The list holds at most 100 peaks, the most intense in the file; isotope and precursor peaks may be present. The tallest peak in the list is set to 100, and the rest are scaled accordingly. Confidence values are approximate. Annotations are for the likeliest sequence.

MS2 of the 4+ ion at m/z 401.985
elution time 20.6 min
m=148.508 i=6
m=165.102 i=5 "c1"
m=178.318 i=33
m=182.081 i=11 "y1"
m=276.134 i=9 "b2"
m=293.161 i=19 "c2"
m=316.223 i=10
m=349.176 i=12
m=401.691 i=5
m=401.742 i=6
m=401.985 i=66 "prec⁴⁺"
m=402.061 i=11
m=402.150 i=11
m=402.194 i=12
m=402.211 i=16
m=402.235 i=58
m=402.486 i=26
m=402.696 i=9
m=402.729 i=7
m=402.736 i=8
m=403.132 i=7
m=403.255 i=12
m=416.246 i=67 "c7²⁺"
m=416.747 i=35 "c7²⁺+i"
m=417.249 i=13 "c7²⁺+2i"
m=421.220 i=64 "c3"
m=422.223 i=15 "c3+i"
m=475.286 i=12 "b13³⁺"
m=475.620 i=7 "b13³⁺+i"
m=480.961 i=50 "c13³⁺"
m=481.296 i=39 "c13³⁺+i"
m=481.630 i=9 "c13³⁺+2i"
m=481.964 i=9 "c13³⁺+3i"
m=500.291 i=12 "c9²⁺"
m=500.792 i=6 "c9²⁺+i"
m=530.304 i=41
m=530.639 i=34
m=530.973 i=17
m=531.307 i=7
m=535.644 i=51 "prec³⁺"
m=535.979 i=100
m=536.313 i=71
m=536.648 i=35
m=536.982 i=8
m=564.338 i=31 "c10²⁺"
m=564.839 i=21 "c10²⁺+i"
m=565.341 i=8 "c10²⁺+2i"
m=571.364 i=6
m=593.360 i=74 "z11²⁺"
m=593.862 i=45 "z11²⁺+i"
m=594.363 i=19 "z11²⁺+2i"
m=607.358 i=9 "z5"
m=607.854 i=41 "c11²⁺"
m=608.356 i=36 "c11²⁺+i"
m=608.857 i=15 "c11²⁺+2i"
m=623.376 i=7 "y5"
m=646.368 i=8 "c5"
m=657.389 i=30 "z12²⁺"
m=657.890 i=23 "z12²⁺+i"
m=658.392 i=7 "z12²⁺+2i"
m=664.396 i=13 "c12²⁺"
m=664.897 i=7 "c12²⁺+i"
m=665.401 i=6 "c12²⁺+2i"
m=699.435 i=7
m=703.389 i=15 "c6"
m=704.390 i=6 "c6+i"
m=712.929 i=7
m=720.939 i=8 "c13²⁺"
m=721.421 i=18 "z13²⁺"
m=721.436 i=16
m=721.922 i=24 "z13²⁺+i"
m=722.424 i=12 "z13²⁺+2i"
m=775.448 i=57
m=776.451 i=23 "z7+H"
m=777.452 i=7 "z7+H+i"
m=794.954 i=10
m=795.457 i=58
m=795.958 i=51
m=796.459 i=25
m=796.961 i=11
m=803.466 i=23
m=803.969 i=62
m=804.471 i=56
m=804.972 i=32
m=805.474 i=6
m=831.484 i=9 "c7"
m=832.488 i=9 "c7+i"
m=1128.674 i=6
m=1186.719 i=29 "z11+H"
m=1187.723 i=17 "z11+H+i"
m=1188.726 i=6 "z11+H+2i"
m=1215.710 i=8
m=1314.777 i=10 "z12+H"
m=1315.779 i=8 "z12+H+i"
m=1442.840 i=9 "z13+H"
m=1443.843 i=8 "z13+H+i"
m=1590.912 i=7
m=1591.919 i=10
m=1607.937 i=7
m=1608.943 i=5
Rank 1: FQQKPGKAPKSLIY (0.99)
Modified residues: none; Elemental formula: C76H121N19O19; Matched intensity: 52%; Cleavages seen: 11 of 13; Taxon: Homo sapiens; Neutral mass: 1603.911 Da

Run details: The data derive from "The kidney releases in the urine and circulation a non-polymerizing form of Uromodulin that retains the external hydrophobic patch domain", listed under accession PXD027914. The biological source of the sample is Homo sapiens. The sample: method: Orbitrap Fusion Lumos, chymotrypsin digest, EThcD. For digestion, chymotrypsin was used. The peptide ions were fragmented by EThcD.